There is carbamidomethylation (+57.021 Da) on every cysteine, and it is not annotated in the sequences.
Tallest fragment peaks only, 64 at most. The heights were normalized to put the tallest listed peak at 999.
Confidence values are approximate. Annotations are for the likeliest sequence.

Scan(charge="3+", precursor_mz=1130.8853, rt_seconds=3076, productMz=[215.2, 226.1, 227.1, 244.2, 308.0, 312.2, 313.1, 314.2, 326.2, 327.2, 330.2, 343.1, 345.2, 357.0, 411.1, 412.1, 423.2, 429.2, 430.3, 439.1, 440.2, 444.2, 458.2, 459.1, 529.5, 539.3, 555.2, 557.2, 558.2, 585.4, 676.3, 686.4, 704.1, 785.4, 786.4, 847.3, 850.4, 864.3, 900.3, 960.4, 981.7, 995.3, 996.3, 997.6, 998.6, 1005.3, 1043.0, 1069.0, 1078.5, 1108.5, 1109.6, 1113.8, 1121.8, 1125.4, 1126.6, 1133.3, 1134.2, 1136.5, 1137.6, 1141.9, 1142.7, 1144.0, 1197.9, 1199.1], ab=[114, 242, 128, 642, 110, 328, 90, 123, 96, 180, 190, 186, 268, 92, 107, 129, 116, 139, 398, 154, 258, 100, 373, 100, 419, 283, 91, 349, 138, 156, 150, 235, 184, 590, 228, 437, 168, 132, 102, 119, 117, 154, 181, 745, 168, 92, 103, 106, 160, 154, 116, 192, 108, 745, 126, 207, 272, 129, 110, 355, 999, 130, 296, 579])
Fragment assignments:
312.2,y(2)+
539.3,y(4)+
686.4,y(5)+
785.4,y(6)+
900.3,y(7)+
997.6,y(8)+
1043.0,y(17)++
1078.5,y(18)++
1113.8,y(19)++
1141.9,y(20)++
244.2,b(2)+
345.2,b(3)+
458.2,b(4)+
557.2,b(5)+
864.3,b(7)+
1108.5,b(9)+
847.3,b(15)++
960.4,b(17)++
226.1,b(2)-H2O+
327.2,b(3)-H2O+
430.3,a(4)+
995.3,b(18)++ or b(8)+
1069.0,b(19)++ or y(18)-H2O++
459.1,b(4)+ isotope
558.2,b(5)+ isotope
786.4,y(6)+ isotope
998.6,y(8)+ isotope
1109.6,b(9)+ isotope
Best hit: KDTIVFCMIGAANRDPEAFEQPDVFNIHR
ID confidence: 98%
Formula: C149H228N42O45S2 | Calculated monoisotopic mass: 3389.6285 Da | Intensity explained: 50% | Bond coverage: 17 of 28 | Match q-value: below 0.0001 | Protein: Pulcherriminic acid synthase (cypX, O34926) | Position in protein: 300-328 | Taxon: Bacillus subtilis | Measured neutral mass: 3389.634 Da

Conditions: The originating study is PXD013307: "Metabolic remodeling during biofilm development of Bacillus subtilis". Organism(s): Bacillus subtilis subsp. subtilis NCIB 3610 = ATCC 6051 = DSM 10. Recorded for this sample: strain: NCIB 3610; material: pellicle biofilm cells; time: 32 h. Proteolytic enzyme: trypsin. Fragmentation was done with HCD. Expect fragment mass errors of up to 0.5 m/z.